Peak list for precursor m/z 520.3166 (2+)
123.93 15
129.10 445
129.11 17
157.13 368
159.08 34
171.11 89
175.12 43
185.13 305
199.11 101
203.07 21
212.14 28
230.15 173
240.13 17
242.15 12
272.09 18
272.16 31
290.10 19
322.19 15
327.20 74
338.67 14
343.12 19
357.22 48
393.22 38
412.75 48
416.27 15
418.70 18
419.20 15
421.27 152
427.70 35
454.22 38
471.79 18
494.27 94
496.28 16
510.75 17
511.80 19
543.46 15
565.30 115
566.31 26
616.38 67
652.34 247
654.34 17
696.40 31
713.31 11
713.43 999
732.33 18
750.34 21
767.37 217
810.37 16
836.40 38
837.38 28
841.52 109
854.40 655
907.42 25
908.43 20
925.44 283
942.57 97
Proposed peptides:
1) PTKPSLQLR [99%]
Chemical formula: C46H82N14O13 | Precursor error: +0.1 ppm | Share of listed intensity explained: 35% | Backbone bonds with an ion: 6 of 8 | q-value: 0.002 | Cleavage: one end was not made by the enzyme
Annotated peaks:
y1	175.12
y3	416.27
y5	616.38
y6	713.43
y6^2	357.22
y7	841.52
y7^2	421.27
y8	942.57
y8^2	471.79
b2	199.11
b3	327.20
y6-NH3	696.40
y7-NH3^2	412.75
a2	171.11
p-NH3^2	511.80
immonium R	129.11

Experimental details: The specimen is from Rattus norvegicus. Conditions of this sample: material: decellularized polycaprolactone fiber reinforced biotube. The peptides come from proteins digested with trypsin. MS instrument: Orbitrap Fusion | fragmentation: HCD.